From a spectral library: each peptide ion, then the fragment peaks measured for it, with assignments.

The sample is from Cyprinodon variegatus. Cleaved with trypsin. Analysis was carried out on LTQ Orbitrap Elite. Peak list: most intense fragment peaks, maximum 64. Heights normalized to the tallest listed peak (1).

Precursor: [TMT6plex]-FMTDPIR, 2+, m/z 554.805
> 110.071, int 0.05
> 112.087, int 0.04 [immonium R-17]
> 116.071, int 0.03
> 120.081, int 0.06 [immonium F]
> 156.113, int 0.03
> 158.093, int 0.05 [y1-17]
> 173.150, int 0.03
> 175.119, int 0.51 [y1]
> 183.149, int 0.24 [internal PI-28]
> 186.153, int 0.04
> 188.160, int 0.02
> 211.144, int 0.09 [internal PI]
> 228.171, int 0.04
> 230.170, int 0.45 [tag ion]
> 251.248, int 0.40
> 253.242, int 0.42
> 255.249, int 0.64
> 255.261, int 0.36
> 257.171, int 0.02
> 257.255, int 0.28
> 257.268, int 0.19
> 261.268, int 0.16
> 271.176, int 0.10 [y2-17]
> 288.203, int 0.02 [y2]
> 296.162, int 0.04
> 298.188, int 0.03
> 315.259, int 0.03
> 317.176, int 0.09
> 343.140, int 0.02
> 343.254, int 0.03
> 348.122, int 0.03 [internal MTD]
> 349.244, int 0.10 [a1]
> 367.244, int 0.04 [y3-18]
> 368.230, int 0.23 [y3-17]
> 371.137, int 0.02
> 376.276, int 0.08
> 377.239, int 0.20 [b1]
> 384.188, int 0.03
> 385.256, int 1.00 [y3]
> 400.276, int 0.02
> 429.089, int 0.07
> 473.329, int 0.07
> 480.285, int 0.03 [a2]
> 483.255, int 0.02 [y4-17]
> 499.346, int 0.04
> 508.279, int 0.12 [b2]
> 513.335, int 0.03
> 565.299, int 0.03
> 581.331, int 0.03 [a3]
> 586.412, int 0.02
> 591.315, int 0.04 [b3-18]
> 609.328, int 0.09 [b3]
> 652.369, int 0.11
> 680.327, int 0.03
> 724.354, int 0.57 [b4]
> 732.374, int 0.04 [y6]
> 879.438, int 0.03
> 936.457, int 0.05
> 950.471, int 0.02
> 951.480, int 0.08
> 953.490, int 0.13
> 954.570, int 0.04
> 955.482, int 0.03
> 1108.602, int 0.07 [precursor]
Assignment confidence: 99%

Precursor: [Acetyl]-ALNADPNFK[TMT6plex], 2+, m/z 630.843
> 120.081, int 0.13 [immonium F]
> 158.093, int 0.11
> 183.114, int 0.12
> 186.088, int 0.16
> 200.092, int 0.06
> 211.109, int 0.05
> 220.093, int 0.08
> 227.139, int 0.28 [b2]
> 230.171, int 0.43 [tag ion]
> 242.078, int 0.07
> 251.248, int 0.39
> 253.242, int 0.39
> 254.151, int 0.17
> 255.249, int 0.56
> 255.261, int 0.34
> 257.255, int 0.20
> 257.268, int 0.15
> 259.276, int 0.13
> 273.176, int 0.27
> 284.088, int 0.12
> 299.172, int 0.08 [internal LNA]
> 301.115, int 0.05 [internal NAD]
> 304.190, int 0.05
> 317.121, int 0.08
> 359.211, int 0.07 [y4-17(2+)]
> 367.724, int 0.06 [y4(2+)]
> 376.276, int 0.43 [y1]
> 382.194, int 0.05
> 397.174, int 0.05
> 414.201, int 0.06 [internal LNAD]
> 423.200, int 0.20
> 429.089, int 0.31
> 438.985, int 0.05
> 455.261, int 0.52
> 464.303, int 0.06
> 484.829, int 0.05
> 504.225, int 0.06
> 506.270, int 0.05
> 516.839, int 0.06
> 517.281, int 0.06
> 523.344, int 0.35 [y2]
> 528.582, int 0.06
> 620.359, int 0.15 [y3-17]
> 634.009, int 0.06
> 637.388, int 0.31 [y3]
> 648.356, int 0.11
> 666.887, int 0.06
> 676.548, int 0.07
> 689.409, int 0.06
> 706.390, int 0.07
> 715.345, int 0.20
> 734.440, int 1.00 [y4]
> 817.159, int 0.06
> 829.275, int 0.07
> 839.610, int 0.07
> 849.462, int 0.12 [y5]
> 873.231, int 0.07
> 876.371, int 0.08
> 883.310, int 0.08
> 971.779, int 0.07
> 1035.561, int 0.11
> 1036.027, int 0.08
> 1051.305, int 0.09
> 1217.020, int 0.09
Assignment confidence: 99%

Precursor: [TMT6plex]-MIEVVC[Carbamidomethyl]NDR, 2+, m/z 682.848
> 110.072, int 0.04
> 120.081, int 0.03
> 133.043, int 0.11 [immonium C(cam)]
> 136.076, int 0.04
> 158.093, int 0.07 [y1-17]
> 167.093, int 0.15
> 173.150, int 0.04
> 175.119, int 0.54 [y1]
> 186.153, int 0.08
> 188.160, int 0.07
> 223.166, int 0.07
> 229.118, int 0.04
> 230.170, int 0.67 [tag ion]
> 243.134, int 0.10
> 251.248, int 0.63
> 253.242, int 0.59
> 255.249, int 1.00
> 255.261, int 0.58
> 257.255, int 0.34
> 257.268, int 0.25
> 261.268, int 0.20
> 273.120, int 0.05 [y2-17]
> 275.082, int 0.04
> 280.177, int 0.04
> 290.145, int 0.07 [y2]
> 333.216, int 0.14 [a1]
> 342.203, int 0.05 [internal IEV]
> 345.197, int 0.04
> 361.211, int 0.25 [b1]
> 373.083, int 0.03
> 374.174, int 0.03
> 376.277, int 0.04
> 387.162, int 0.09 [y3-17]
> 390.109, int 0.06 [internal C[Carbamidomethyl]ND]
> 404.188, int 0.04 [y3]
> 409.162, int 0.04
> 411.182, int 0.04
> 429.088, int 0.10
> 446.299, int 0.04 [a2]
> 474.295, int 0.12 [b2]
> 530.168, int 0.03
> 547.193, int 0.08 [y4-17]
> 575.340, int 0.06 [a3]
> 603.337, int 0.51 [b3]
> 674.409, int 0.03 [a4]
> 702.406, int 0.31 [b4]
> 758.390, int 0.03
> 762.356, int 0.12 [y6]
> 801.472, int 0.08 [b5]
> 891.398, int 0.10 [y7]
> 1004.478, int 0.13 [y8]
> 1057.535, int 0.04 [b7-18]
> 1135.519, int 0.10
> 1139.380, int 0.03
> 1183.420, int 0.03
> 1192.543, int 0.09
> 1206.555, int 0.05
> 1207.552, int 0.16
> 1209.567, int 0.38
> 1243.848, int 0.03
> 1267.028, int 0.03
> 1295.004, int 0.03
> 1338.873, int 0.03
> 1364.683, int 0.26 [precursor]
Assignment confidence: 99%

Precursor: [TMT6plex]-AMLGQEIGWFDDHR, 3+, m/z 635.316
> 101.071, int 0.07 [immonium Q]
> 102.055, int 0.20 [immonium E]
> 110.071, int 0.24 [immonium H]
> 120.081, int 0.26 [immonium F]
> 132.081, int 0.08
> 158.093, int 0.06 [y1-17]
> 175.119, int 0.31 [y1]
> 186.087, int 0.06 [internal GQ]
> 216.113, int 0.09
> 230.170, int 0.30 [tag ion]
> 251.248, int 0.18
> 253.093, int 0.09 [internal DH]
> 253.242, int 0.15
> 255.248, int 0.36
> 255.261, int 0.13
> 257.255, int 0.13
> 257.268, int 0.10
> 259.274, int 0.09
> 273.213, int 0.09 [a1]
> 295.152, int 0.14 [y2-17]
> 301.207, int 0.24 [b1]
> 312.178, int 1.00 [y2]
> 317.175, int 0.45
> 373.165, int 0.07
> 376.275, int 0.19
> 404.251, int 0.08 [a2]
> 427.205, int 0.11 [y3]
> 429.089, int 0.29
> 429.680, int 0.07 [y6-17(2+)]
> 432.248, int 0.63 [b2]
> 489.360, int 0.10
> 517.336, int 0.09 [a3]
> 545.332, int 0.59 [b3]
> 561.360, int 0.13
> 562.710, int 0.06
> 602.354, int 0.46 [b4]
> 619.380, int 0.17
> 646.750, int 0.06
> 660.429, int 0.07
> 689.300, int 0.16 [y5]
> 702.418, int 0.34 [a5]
> 730.411, int 0.70 [b5]
> 802.440, int 0.06
> 831.458, int 0.15 [a6]
> 859.455, int 0.41 [b6]
> 904.500, int 0.14
> 932.405, int 0.37 [y7]
> 954.969, int 0.06
> 994.314, int 0.06
> 1023.560, int 0.06
> 1080.594, int 0.06
> 1162.993, int 0.06
> 1257.060, int 0.06
> 1295.321, int 0.07
> 1319.678, int 0.06
> 1457.747, int 0.06
> 1559.467, int 0.07
> 1578.368, int 0.07
> 1590.641, int 0.07
> 1634.411, int 0.07
> 1673.871, int 0.08
> 1727.987, int 0.08
> 1765.848, int 0.07
> 1793.009, int 0.08
Assignment confidence: 99%

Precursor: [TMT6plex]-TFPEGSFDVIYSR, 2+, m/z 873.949
> 110.071, int 0.12
> 112.087, int 0.08 [immonium R-17]
> 120.081, int 0.28 [immonium F]
> 136.075, int 0.12 [immonium Y]
> 173.150, int 0.14
> 175.119, int 0.24 [y1]
> 185.166, int 0.09
> 207.113, int 0.53
> 213.160, int 0.10
> 227.103, int 0.13
> 230.170, int 0.69 [tag ion]
> 235.108, int 0.13
> 245.125, int 0.15 [y2-17]
> 251.247, int 0.62
> 253.242, int 0.64
> 255.249, int 1.00
> 255.261, int 0.62
> 257.268, int 0.32
> 261.269, int 0.28
> 263.102, int 0.08
> 284.125, int 0.08 [internal PEG]
> 287.192, int 0.11
> 303.223, int 0.24 [a1]
> 307.045, int 0.08
> 331.218, int 0.34 [b1]
> 350.134, int 0.30 [internal SFD]
> 376.275, int 0.19
> 399.079, int 0.08
> 429.088, int 0.30
> 441.182, int 0.10
> 450.292, int 0.13 [a2]
> 463.308, int 0.14
> 468.687, int 0.08
> 478.286, int 0.18 [b2]
> 516.555, int 0.09
> 517.945, int 0.09
> 543.427, int 0.08
> 545.955, int 0.09
> 546.053, int 0.09
> 559.771, int 0.09
> 565.019, int 0.09
> 594.565, int 0.08
> 633.249, int 0.38 [internal PEGSFD]
> 637.365, int 0.31 [y5]
> 647.431, int 0.13
> 661.314, int 0.19
> 667.258, int 0.08
> 779.357, int 0.10
> 828.531, int 0.09
> 847.335, int 0.08
> 848.434, int 0.14 [b6]
> 934.070, int 0.09
> 1043.495, int 0.20 [y9]
> 1059.682, int 0.10
> 1110.524, int 0.20 [b8]
> 1187.050, int 0.10
> 1269.602, int 0.32 [y11]
> 1296.684, int 0.11
> 1303.581, int 0.10
> 1321.609, int 0.16
> 1586.266, int 0.15
> 1591.757, int 0.13
> 1592.771, int 0.15
> 1620.145, int 0.12
Assignment confidence: 99%